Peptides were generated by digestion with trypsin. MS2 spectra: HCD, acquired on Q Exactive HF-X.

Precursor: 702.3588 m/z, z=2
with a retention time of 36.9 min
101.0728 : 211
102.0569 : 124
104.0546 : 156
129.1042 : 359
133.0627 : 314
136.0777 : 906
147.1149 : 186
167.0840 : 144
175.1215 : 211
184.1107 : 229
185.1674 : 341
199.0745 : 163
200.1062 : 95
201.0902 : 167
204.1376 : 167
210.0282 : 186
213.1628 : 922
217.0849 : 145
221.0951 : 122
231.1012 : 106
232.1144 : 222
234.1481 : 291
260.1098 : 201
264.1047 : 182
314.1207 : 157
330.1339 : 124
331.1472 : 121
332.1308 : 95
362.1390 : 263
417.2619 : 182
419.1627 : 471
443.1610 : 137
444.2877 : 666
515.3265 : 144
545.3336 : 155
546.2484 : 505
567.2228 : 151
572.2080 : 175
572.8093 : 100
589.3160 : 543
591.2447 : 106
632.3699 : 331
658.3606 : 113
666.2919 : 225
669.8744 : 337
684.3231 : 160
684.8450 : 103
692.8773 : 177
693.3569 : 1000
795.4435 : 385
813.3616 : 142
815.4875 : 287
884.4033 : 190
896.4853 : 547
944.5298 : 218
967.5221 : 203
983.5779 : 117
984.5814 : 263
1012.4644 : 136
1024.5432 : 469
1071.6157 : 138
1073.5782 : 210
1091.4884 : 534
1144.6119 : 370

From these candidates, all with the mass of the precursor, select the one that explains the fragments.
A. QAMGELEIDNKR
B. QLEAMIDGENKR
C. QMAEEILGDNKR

It's C: QMAEEILGDNKR. Matched b and y ions: 5 for A, 2 for B and 10 for C.

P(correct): 0.99
Ions assigned: a1 at 101.0728, imm E at 102.0569, imm M at 104.0546, y1 at 175.1215, a2 at 232.1144, b2 at 260.1098, b3-NH3 at 314.1207, internal AEE at 330.1339, b3 at 331.1472, internal MAE at 332.1308, y3 at 417.2619, b4-NH3 at 443.1610, b5-NH3 at 572.2080, y10 2+ at 572.8093, y5 at 589.3160, p-H2O 2+ at 693.3569, y7 at 815.4875, y8 at 944.5298, y9 at 1073.5782, y10 at 1144.6119